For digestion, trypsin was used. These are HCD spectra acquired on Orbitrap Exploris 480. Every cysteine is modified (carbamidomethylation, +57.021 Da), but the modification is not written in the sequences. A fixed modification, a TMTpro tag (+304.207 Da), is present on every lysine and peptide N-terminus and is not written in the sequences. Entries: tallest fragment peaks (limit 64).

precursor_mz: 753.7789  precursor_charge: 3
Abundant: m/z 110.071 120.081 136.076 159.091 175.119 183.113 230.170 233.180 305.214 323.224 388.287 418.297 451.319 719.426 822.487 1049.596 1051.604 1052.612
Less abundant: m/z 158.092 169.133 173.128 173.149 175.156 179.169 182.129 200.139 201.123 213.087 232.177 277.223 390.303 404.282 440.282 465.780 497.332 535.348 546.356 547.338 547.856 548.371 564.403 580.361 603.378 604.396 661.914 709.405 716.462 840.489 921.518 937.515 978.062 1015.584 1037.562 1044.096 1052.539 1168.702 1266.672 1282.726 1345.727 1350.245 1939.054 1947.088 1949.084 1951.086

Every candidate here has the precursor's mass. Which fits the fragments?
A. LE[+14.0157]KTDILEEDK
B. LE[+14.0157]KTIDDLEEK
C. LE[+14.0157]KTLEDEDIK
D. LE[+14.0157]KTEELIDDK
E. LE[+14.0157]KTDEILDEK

(B)
The b and y ions that match come to 8 for A, 15 for B, 9 for C, 6 for D and 8 for E.

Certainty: 90%
Marked peaks: cleaved tag (305.214) | a1 (390.303) | b1 (418.297) | y1 (451.319) | b3^2 (497.332) | b4^2 (547.856) | y2 (580.361) | b5^2 (604.396) | b6^2 (661.914) | y3 (709.405) | b7^2 (719.426) | y4 (822.487) | b9^2 (840.489) | y10^2 (921.518) | y5 (937.515) | y6 (1052.539) | y8 (1266.672)